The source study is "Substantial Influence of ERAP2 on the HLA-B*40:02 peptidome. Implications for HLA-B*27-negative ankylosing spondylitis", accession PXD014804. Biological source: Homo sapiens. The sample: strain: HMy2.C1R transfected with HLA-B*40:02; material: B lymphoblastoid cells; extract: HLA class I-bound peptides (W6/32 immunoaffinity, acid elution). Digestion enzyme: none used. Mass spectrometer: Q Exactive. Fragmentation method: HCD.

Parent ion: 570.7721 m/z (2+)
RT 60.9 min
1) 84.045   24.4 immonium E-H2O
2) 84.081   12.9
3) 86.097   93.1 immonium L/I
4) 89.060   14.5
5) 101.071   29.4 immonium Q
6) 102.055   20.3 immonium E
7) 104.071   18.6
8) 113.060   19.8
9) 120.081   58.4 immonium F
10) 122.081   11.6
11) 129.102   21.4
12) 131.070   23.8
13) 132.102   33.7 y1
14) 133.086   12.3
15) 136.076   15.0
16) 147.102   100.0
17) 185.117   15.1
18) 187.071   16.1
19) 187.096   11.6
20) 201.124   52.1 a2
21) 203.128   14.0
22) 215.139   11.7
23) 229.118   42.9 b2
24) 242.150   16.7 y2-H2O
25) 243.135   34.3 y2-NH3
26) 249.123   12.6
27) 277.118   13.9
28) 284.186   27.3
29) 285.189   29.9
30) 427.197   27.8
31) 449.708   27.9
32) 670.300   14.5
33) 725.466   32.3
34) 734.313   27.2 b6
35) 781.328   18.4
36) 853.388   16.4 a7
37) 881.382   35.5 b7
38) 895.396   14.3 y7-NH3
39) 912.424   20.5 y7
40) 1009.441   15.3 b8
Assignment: VESRDM(ox)FQL
Reliability: 99%
Modified residues: oxidation on M6
Formula: C48H77N13O17S
Bonds covered: 4 of 8
Protein match: Phosphatidylinositol-3,5-bisphosphate 3-phosphatase MTMR4 (MTMR4, Q9NYA4)
Organism: Homo sapiens
Residues whose order the peaks leave open: V1-E2, S3-M6